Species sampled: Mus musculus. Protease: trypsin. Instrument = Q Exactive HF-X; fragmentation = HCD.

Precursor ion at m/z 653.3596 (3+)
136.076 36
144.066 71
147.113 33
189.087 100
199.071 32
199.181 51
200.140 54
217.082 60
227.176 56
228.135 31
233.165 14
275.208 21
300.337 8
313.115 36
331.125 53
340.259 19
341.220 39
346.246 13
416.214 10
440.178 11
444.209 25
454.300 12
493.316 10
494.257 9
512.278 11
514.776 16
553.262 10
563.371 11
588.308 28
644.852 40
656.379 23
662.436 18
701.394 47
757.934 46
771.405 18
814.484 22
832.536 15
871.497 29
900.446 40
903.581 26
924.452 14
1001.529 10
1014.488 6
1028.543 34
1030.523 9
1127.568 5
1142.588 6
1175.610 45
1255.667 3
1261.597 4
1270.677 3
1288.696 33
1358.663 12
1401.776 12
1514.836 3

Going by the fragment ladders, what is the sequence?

Precursor m/z 653.3596, charge 3+, neutral mass 1957.057 Da.

y ions, from the C-terminus, starting at water plus a proton (19.018):
y1 147.113: +128.095 = K
y2 275.208: +128.095 = K
y3 346.246: +71.038 = A
y4 493.316: +147.070 = F
y5 656.379: +163.063 = Y
y6 771.405: +115.026 = D
y7 900.446: +129.041 = E
y8 1028.543: +128.097 = K
y9 1175.610: +147.067 = F
y10 1288.696: +113.086 = L/I
y11 1401.776: +113.080 = L/I
Going from the last y ion to the whole peptide (MH+): 556.29 = a gap, not read here

For the b series, read from the N-terminus and start from a proton (1.007):
b2 217.082: +216.075 = a gap that may be C + L/I, or D + T, or E + S (this step gives no order)
b3 331.125: +114.043 = N
b4 444.209: +113.084 = L/I

Joining the ladders at b 444.209 and y 1401.776: 113.09 = L/I

The steps fix [gap 216.075]NLLLLFKEDYFAKK, where a mass stands for residues that they leave open. Any L could be I.

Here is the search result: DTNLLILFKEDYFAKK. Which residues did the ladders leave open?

216.075: DT, 216.075 by calculation
Whole peptide: calculated 1957.056 Da, measured 1957.057.

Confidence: 0.99
Annotated peaks:
| m/z | ion |
|---|---|
| 136.076 | imm Y |
| 147.113 | y1 |
| 189.087 | a2 |
| 199.071 | b2-H2O |
| 199.181 | internal-LL-CO |
| 200.140 | internal-AK |
| 217.082 | b2 |
| 227.176 | internal-LL |
| 228.135 | internal-NL |
| 275.208 | y2 |
| 313.115 | b3-H2O |
| 331.125 | b3 |
| 340.259 | internal-LLI |
| 341.220 | internal-NLL |
| 346.246 | y3 |
| 416.214 | a4 |
| 444.209 | b4 |
| 454.300 | internal-NLLI |
| 493.316 | y4 |
| 514.776 | y8^2+ |
| 588.308 | y9^2+ |
| 644.852 | y10^2+ |
| 656.379 | y5 |
| 701.394 | y11^2+ |
| 757.934 | y12^2+ |
| 771.405 | y6 |
| 814.484 | y13^2+ |
| 871.497 | y14^2+ |
| 900.446 | y7 |
| 1028.543 | y8 |
| 1175.610 | y9 |
| 1270.677 | y10-H2O |
| 1288.696 | y10 |
| 1401.776 | y11 |